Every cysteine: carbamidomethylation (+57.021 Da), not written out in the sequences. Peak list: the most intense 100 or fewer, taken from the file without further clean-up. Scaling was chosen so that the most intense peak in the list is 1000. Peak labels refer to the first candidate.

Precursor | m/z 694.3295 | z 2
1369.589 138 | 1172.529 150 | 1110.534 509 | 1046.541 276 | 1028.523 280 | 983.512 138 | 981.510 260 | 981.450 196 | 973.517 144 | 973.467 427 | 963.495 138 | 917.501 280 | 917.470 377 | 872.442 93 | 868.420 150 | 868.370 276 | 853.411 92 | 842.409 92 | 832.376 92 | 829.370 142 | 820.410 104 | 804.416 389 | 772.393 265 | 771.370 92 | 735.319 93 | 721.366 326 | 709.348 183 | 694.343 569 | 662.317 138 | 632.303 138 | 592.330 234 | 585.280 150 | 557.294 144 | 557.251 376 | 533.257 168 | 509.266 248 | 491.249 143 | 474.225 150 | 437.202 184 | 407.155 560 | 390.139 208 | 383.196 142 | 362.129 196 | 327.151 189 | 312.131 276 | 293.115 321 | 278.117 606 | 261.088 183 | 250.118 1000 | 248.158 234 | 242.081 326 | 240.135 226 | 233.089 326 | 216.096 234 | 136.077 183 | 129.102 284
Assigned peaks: 248.158 y2, 592.330 y5, 721.366 y6, 868.420 y7, 981.510 y8, 491.249 y8²⁺, 1110.534 y9, 278.117 b2, 407.155 b3, 129.102 y1-H2O, 963.495 y8-H2O, 1046.541 y9-CH4SO, 261.088 b2-NH3, 250.118 a2, 136.077 immonium Y
Call: NYELM[Oxidation]ESEKTK (0.99)
Modifications: oxidation on M5; Chemical formula: C58H94N14O23S; Theoretical neutral mass: 1386.6337 Da; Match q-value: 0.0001; Protein: Erlin-2 (Erlin2, Q8BFZ9); Residues: 182-192; Neutral mass: 1386.644 Da

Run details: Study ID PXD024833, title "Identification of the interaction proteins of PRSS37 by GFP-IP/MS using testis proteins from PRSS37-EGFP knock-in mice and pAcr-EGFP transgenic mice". This one is from Mus musculus. The sample: material: testis; genotype: PRSS37-EGFP knock-in heterozygous; extract: anti-GFP immunoprecipitation. The peptides come from proteins digested with trypsin. MS/MS acquired on TripleTOF 5600.